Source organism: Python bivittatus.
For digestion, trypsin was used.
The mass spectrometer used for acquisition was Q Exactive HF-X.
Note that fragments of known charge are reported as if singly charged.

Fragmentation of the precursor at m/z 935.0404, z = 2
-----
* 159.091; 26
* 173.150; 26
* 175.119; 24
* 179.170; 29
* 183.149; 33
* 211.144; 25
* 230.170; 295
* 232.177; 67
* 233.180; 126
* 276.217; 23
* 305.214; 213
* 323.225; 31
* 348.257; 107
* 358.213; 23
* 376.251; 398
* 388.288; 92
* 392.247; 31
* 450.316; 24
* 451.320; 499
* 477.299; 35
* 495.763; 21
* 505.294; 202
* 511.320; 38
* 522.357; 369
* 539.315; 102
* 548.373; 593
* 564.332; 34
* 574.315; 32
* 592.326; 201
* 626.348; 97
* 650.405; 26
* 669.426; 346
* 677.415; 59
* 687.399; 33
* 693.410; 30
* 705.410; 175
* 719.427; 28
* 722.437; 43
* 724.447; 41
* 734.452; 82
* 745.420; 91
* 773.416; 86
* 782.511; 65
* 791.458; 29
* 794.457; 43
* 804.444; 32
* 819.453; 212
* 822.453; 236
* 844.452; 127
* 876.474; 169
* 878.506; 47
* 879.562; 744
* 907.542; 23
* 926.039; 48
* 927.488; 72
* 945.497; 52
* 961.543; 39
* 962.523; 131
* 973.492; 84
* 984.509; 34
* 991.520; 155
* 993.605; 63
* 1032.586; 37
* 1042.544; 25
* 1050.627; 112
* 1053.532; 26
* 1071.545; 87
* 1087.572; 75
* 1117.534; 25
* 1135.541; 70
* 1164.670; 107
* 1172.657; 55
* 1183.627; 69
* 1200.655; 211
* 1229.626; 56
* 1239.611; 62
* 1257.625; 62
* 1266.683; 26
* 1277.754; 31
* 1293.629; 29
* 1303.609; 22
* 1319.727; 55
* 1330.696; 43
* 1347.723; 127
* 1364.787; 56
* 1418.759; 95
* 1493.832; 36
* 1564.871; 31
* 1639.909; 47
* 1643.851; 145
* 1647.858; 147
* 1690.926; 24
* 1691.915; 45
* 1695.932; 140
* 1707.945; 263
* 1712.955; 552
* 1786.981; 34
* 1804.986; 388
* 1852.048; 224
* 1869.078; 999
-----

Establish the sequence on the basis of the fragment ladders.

The precursor sits at m/z 935.0404 with charge 2+, so the neutral mass is 1868.066 Da.

y series (read from the C-terminus; start 19.018, water plus a proton):
y1 451.320: +432.302 = K(+304.21)
y2 522.357: +71.037 = A
y3 669.426: +147.069 = F
y4 782.511: +113.085 = L/I
y5 879.562: +97.051 = P
y6 993.605: +114.043 = N
y7 1050.627: +57.022 = G
y8 1164.670: +114.043 = N
y9 1277.754: +113.084 = L/I
y10 1364.787: +87.033 = S
y11 1493.832: +129.045 = E
End of the y ladder to MH+: 375.24 = A with the terminal +304.21

b series, N-terminal end first, starting from the mass of a proton (1.007):
b1 376.251: +375.244 = A with the terminal +304.21
b2 505.294: +129.043 = E
b3 592.326: +87.032 = S
b4 705.410: +113.084 = L/I
b5 819.453: +114.043 = N
b6 876.474: +57.021 = G
b8 1087.572: +211.098 = a mass that would fit N + P
b9 1200.655: +113.083 = L/I
b10 1347.723: +147.068 = F
b11 1418.759: +71.036 = A
Last b ion to MH+ minus water: 432.30 = K(+304.21)

The peptide that matches is (+304.21)-AESLNGNPLFAK(+304.21), with a calculated mass of 1868.065 Da. The masses do not tell L from I, so that choice is not read from the ladders.

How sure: 0.99
Fragment assignments: 183.149: int PL-CO, 211.144: int PL, 305.214: cleaved tag, 348.257: a1, 358.213: int PLF, 376.251: b1, 451.320: y1, 477.299: a2, 505.294: b2, 522.357: y2, 564.332: a3, 574.315: b3-H2O, 592.326: b3, 669.426: y3, 677.415: a4, 687.399: b4-H2O, 705.410: b4, 782.511: y4, 791.458: a5, 819.453: b5, 876.474: b6, 879.562: y5, 926.039: prec-H2O++, 973.492: b7-NH3, 993.605: y6, 1050.627: y7, 1087.572: b8, 1164.670: y8, 1172.657: a9, 1183.627: b9-NH3, 1200.655: b9, 1277.754: y9, 1319.727: a10, 1330.696: b10-NH3, 1347.723: b10, 1364.787: y10, 1418.759: b11, 1493.832: y11, 1869.078: prec